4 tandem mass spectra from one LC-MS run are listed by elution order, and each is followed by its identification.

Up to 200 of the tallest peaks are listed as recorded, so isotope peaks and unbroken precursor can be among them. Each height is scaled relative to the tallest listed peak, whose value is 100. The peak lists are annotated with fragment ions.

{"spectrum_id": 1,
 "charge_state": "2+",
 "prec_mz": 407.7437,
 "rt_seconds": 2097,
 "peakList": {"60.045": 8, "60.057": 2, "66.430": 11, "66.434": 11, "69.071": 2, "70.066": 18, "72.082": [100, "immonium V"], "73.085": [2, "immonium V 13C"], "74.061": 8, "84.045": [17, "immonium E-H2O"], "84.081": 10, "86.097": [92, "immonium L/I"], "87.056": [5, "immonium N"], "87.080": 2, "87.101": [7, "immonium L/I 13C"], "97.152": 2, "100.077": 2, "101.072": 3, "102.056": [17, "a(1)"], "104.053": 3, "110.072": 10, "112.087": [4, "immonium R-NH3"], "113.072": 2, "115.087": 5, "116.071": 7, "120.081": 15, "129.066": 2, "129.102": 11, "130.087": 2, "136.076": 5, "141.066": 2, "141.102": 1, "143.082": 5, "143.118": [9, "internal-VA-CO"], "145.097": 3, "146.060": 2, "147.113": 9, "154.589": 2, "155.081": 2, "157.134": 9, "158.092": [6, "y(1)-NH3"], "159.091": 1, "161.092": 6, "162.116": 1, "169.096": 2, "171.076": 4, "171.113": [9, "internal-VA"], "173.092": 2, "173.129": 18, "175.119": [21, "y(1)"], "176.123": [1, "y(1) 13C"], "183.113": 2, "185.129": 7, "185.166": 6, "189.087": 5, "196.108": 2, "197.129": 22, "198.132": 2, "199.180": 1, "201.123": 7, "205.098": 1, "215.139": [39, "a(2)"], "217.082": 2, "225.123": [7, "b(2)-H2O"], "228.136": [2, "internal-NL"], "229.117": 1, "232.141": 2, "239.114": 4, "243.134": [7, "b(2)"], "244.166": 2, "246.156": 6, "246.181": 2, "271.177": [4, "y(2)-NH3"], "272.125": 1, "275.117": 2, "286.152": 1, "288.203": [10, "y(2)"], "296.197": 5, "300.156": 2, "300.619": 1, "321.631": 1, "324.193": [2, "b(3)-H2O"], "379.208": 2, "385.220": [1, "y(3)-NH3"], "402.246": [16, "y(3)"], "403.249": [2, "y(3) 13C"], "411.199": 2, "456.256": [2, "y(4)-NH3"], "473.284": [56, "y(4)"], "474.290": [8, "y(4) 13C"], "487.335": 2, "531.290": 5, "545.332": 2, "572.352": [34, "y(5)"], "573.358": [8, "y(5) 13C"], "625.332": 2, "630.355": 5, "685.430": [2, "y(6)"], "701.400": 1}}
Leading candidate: ELVANLR - very high, 98%
Chemical formula: C35H63N11O11 | Explained intensity: 61%

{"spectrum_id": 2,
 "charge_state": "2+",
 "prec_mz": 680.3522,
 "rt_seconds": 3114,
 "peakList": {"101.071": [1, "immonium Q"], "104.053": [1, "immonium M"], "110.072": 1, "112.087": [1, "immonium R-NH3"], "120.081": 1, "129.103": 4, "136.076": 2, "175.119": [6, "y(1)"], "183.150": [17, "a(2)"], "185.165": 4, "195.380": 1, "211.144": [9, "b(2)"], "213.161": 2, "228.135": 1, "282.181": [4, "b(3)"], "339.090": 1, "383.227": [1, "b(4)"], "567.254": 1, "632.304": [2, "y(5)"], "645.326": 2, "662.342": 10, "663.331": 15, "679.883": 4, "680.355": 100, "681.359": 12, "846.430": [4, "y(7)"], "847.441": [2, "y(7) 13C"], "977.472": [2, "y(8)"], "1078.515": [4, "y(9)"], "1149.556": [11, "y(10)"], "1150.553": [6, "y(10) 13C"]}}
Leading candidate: PIATMTLEAQER - high, 90%
Chemical formula: C57H98N16O20S | Explained intensity: 30%

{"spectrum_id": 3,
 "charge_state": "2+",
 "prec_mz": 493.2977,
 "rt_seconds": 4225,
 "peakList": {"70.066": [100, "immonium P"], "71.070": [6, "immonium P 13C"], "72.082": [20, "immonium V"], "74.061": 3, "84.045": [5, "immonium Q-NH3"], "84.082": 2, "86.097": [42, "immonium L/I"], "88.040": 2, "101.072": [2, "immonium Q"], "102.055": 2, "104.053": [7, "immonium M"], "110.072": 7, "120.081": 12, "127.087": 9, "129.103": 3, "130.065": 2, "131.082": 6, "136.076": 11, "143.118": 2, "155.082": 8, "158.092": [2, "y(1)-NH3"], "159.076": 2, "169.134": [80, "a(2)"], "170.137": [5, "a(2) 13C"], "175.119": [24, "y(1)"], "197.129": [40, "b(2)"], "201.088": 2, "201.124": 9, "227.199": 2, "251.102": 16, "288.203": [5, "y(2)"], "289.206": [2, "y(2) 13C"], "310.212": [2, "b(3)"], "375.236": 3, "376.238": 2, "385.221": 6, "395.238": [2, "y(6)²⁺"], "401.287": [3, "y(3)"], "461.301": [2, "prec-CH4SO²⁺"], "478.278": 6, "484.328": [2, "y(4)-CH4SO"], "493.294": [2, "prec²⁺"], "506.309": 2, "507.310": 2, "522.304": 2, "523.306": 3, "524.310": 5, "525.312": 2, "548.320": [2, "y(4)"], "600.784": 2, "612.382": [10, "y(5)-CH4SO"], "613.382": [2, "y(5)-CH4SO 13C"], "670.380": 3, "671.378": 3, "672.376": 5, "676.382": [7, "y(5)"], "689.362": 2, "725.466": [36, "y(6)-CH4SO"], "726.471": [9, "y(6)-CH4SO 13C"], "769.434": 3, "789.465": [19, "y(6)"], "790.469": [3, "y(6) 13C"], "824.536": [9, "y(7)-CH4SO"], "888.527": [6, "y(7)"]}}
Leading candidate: PVLQM[Oxidation]ILR - high, 90%
Chemical formula: C44H80N12O11S | Explained intensity: 75%

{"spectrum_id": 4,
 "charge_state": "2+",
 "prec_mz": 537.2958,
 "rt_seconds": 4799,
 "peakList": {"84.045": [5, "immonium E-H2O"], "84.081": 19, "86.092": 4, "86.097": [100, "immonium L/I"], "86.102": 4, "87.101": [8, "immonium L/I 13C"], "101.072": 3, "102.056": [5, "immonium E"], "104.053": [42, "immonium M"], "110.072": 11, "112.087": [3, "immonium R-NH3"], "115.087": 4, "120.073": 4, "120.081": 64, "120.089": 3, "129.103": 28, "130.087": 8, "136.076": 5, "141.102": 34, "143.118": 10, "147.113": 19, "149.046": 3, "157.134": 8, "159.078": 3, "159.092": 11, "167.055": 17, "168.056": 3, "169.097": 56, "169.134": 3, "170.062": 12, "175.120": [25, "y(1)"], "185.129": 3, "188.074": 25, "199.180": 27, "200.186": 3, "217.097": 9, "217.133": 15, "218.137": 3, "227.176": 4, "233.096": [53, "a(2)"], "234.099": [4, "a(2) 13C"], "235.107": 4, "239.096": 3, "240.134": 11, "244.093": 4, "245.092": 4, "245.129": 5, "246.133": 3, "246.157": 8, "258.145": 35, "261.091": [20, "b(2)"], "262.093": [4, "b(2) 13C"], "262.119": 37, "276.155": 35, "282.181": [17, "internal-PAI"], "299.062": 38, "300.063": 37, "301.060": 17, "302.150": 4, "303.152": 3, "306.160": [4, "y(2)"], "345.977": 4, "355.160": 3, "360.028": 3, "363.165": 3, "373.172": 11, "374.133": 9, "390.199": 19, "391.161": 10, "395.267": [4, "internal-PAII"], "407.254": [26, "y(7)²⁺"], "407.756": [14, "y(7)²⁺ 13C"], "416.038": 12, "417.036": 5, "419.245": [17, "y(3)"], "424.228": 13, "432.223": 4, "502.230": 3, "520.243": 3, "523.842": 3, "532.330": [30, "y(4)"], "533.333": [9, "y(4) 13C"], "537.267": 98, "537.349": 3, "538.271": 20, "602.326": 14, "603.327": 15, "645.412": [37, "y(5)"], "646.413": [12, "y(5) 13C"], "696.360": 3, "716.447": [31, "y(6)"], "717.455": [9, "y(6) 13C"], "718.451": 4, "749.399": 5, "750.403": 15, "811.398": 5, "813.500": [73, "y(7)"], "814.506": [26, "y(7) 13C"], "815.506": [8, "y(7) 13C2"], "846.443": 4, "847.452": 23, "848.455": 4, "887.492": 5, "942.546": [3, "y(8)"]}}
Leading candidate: MEPAIILMR - high, 90%
Chemical formula: C47H84N12O12S2 | Explained intensity: 37%

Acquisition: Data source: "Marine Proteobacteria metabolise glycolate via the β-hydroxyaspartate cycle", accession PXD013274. Organism of origin: Paracoccus denitrificans PD1222. Experimental condition: strain: PD1222; material: cells; time: mid-exponential phase; extract: SDS lysate, tryptic peptides (SP3). Protease for the digest: trypsin. Acquired on Q Exactive.